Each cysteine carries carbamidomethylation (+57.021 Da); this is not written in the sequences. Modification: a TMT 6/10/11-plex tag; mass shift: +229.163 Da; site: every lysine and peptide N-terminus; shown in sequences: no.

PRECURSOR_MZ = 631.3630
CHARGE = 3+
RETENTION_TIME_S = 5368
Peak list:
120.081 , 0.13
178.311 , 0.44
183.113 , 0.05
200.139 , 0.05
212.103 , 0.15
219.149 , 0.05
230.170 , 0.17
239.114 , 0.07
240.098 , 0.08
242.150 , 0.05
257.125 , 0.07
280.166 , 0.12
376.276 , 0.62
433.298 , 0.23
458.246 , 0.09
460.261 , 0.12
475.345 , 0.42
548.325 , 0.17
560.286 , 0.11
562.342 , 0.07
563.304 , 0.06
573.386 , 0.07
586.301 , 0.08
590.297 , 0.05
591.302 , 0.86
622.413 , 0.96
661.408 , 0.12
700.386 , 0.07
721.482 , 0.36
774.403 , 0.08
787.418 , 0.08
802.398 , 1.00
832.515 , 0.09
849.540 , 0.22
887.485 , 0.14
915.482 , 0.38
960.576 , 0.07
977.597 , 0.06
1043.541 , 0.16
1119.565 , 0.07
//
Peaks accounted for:
y1	376.276
y2	475.345
y3	622.413
y4	721.482
y5	849.540
y6	977.597
b2	460.261
b3	591.302
b5	802.398
b6	915.482
b7	1043.541
y5-NH3	832.515
y6-NH3	960.576
a3	563.304
a5	774.403
a6	887.485
PN internal	212.103
IQ internal	242.150
QQ internal	257.125
imm. F	120.081
cleaved tag	230.170
Suggested sequence: ETMPNIQQVFVK
Match confidence: 99%
Error: +1.5 ppm | Matched intensity: 75% | Measured neutral mass: 1891.067 Da | Residues whose order the peaks leave open: E1-T2, P4-N5

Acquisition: The analysed material came from Arabidopsis thaliana. Recorded for this sample: strain: Col-4; material: seedlings; genotype: wild type; medium: half-strength Murashige and Skoog, 1% sucrose, agar; fraction: 5. Proteolysis: trypsin. The peptide ions were fragmented by HCD; the mass spectrometer was Orbitrap Fusion Lumos.